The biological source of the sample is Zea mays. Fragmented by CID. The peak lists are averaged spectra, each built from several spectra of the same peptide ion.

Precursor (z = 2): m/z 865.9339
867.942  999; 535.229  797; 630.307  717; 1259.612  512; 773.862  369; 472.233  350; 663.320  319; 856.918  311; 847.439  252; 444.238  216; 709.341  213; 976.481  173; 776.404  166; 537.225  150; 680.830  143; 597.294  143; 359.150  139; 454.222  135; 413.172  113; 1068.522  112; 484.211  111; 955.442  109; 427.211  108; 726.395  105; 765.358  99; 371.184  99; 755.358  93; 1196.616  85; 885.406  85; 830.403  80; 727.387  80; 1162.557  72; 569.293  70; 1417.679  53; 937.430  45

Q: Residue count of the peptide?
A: 15 residues long.

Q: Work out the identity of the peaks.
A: 535.229 is y4; 663.320 is y5; 776.404 is y6; 847.439 is y7; 976.481 is y8; 1162.557 is y9; 1259.612 is y10; 630.307 is y10^2; 680.830 is y11^2; 1417.679 is y12; 709.341 is y12^2; 773.862 is y13^2; 830.403 is y14^2; 371.184 is b4; 472.233 is b5; 755.358 is b7; 955.442 is b9; 1068.522 is b10; 1196.616 is b11; 454.222 is b5-18; 937.430 is b9-18; 444.238 is a5; 856.918 is prec-18^2; 413.172 is internal PWE; 484.211 is internal PWEA; 597.294 is internal PWEAL

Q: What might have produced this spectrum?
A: AIEGTPWEALKPC[Carbamidomethyl]MK
Probability: 99%
Alternatives: none close

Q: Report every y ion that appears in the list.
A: y4, y5, y6, y7, y8, y9, y10, y11, y12, y13 and y14.

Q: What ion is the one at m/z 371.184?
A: It is b4 at m/z 371.184: the first 4 residues (AIEG), charge 1+.

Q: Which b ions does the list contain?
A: b4, b5, b7, b9, b10 and b11.